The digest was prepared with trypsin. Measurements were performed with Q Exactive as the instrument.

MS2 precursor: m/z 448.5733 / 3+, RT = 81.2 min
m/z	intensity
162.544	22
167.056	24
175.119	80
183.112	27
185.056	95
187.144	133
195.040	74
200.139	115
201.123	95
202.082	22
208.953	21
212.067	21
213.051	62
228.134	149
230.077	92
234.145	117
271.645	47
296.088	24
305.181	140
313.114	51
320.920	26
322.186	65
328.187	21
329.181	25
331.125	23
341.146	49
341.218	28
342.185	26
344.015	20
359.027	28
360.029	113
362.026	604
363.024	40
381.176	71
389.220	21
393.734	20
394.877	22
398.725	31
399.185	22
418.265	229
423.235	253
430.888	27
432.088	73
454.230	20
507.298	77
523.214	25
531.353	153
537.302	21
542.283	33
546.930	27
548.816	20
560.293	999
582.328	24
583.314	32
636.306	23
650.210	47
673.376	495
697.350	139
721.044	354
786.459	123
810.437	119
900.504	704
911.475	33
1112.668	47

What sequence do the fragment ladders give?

Converting the precursor at m/z 448.5733 (3+) to neutral mass gives 1342.698 Da.

y fragments, read from the C-terminus, starting with one water and one proton (19.018):
y1 175.119: +156.101 = R
y2 322.186: +147.067 = F
y3 423.235: +101.049 = T
y4 560.293: +137.058 = H
y5 673.376: +113.083 = L/I
y6 786.459: +113.083 = L/I
y7 900.504: +114.045 = N
Delta (MH+ - last y): 443.20 = residues not identified by this step

The b ladder begins at 1.007 (a proton) and is read from the N-terminus:
b2 230.077: +229.070 = a gap that may be D + N (this step gives no order)
b3 331.125: +101.048 = T

Between the cleavages of b 331.125 and y 900.504, by the precursor mass: 113.08 = L/I

Combined: (229.070 Da)TLNLLHTFR. These steps give only the mass of each gap. Any L could be I.

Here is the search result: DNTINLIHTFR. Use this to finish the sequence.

DN accounts for the 229.070 gap (calc. 229.070).
Its calculated mass is 1342.699 Da, and the precursor gives 1342.698.

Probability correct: 99%
Annotated peaks: y1 = 175.119; IN-CO internal = 200.139; a2 = 202.082; b2-H2O = 212.067; b2-NH3 = 213.051; IN internal = 228.134; b2 = 230.077; y4-H2O 2+ = 271.645; b3-H2O = 313.114; y2 = 322.186; y5-H2O 2+ = 328.187; NTI internal = 329.181; b3 = 331.125; INL internal = 341.218; y6 2+ = 393.734; y3 = 423.235; y8 2+ = 507.298; y4-H2O = 542.283; y9-H2O 2+ = 548.816; y4 = 560.293; y5 = 673.376; y6 = 786.459; y7 = 900.504
Probably mixed in: DLKPENLLLASK [z=3] - y2 = 234.145; y3 = 305.181; y4 = 418.265; y5 = 531.353; b6 = 697.350; b7 = 810.437; y10 = 1112.668